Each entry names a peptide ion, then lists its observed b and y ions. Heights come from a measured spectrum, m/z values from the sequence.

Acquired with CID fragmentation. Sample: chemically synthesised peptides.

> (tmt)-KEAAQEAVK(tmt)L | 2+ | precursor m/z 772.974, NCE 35
358.27  1 [b1];
487.31  20 [b2];
489.36  25 [y2];
528.80  3 [b8(2+)];
558.34  6 [b3];
588.43  11 [y3];
594.35  1 [y9(2+)];
629.38  8 [b4];
659.47  23 [y4];
707.43  100 [b9(2+)];
757.44  14 [b5];
788.51  5 [y5];
886.48  17 [b6];
916.57  6 [y6];
957.52  13 [b7];
987.60  7 [y7];
1056.59  21 [b8];
1058.64  19 [y8];
1187.68  2 [y9]

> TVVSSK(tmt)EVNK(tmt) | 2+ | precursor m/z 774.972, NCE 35
300.19  1 [b3];
376.28  28 [y1];
387.22  1 [b4];
474.26  2 [b5];
490.32  32 [y2];
530.32  5 [b8(2+)];
538.35  10 [y5(2+)];
581.86  24 [y6(2+)];
587.34  3 [b9(2+)];
589.39  29 [y3];
625.38  100 [y7(2+)];
674.91  91 [y8(2+)];
718.43  30 [y4];
724.45  13 [y9(2+)];
831.51  16 [b6];
960.56  40 [b7];
1059.62  27 [b8];
1075.69  8 [y5];
1162.72  6 [y6];
1173.67  24 [b9];
1249.75  13 [y7];
1348.82  2 [y8]

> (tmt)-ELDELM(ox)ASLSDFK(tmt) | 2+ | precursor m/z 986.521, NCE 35
376.28  10 [y1];
523.34  100 [y2];
587.32  80 [b3];
638.37  10 [y3];
716.37  30 [b4];
725.40  20 [y4];
829.45  30 [b5];
838.49  20 [y5];
925.52  30 [y6];
996.56  20 [y7];
1047.52  10 [b7];
1143.59  10 [y8];
1256.68  10 [y9];
1385.72  70 [y10];
1449.70  50 [b11]

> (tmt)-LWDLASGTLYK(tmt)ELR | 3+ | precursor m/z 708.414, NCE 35
288.20  25 [y2];
343.25  13 [b1];
417.25  2 [y3];
469.29  3 [y5(2+)];
525.83  3 [y6(2+)];
529.33  6 [b2];
576.35  3 [y7(2+)];
604.86  6 [y8(2+)];
644.36  65 [b3];
648.38  9 [y9(2+)];
683.90  10 [y10(2+)];
740.44  99 [y11(2+)];
757.44  14 [b4];
774.50  4 [y4];
797.95  14 [y12(2+)];
828.48  12 [b5];
854.00  15 [b11(2+)];
890.99  44 [y13(2+)];
915.51  4 [b6];
918.52  100 [b12(2+)];
937.57  6 [y5];
972.54  3 [b7];
975.06  20 [b13(2+)];
1050.65  3 [y6];
1073.58  4 [b8];
1151.70  1 [y7];
1186.67  2 [b9];
1208.72  3 [y8];
1295.75  4 [y9];
1349.73  1 [b10];
1366.79  3 [y10]

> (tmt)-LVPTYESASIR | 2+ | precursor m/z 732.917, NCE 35
288.20  1 [y2];
343.25  43 [b1];
375.24  1 [y3];
413.21  2 [y7(2+)];
442.32  50 [b2];
512.26  1 [y9(2+)];
533.30  19 [y5];
539.38  3 [b3];
640.42  3 [b4];
662.35  2 [y6];
803.49  3 [b5];
825.41  2 [y7];
926.46  3 [y8];
932.53  15 [b6];
1019.56  3 [b7];
1023.51  100 [y9];
1090.60  3 [b8];
1122.58  26 [y10];
1177.63  6 [b9];
1290.71  2 [b10]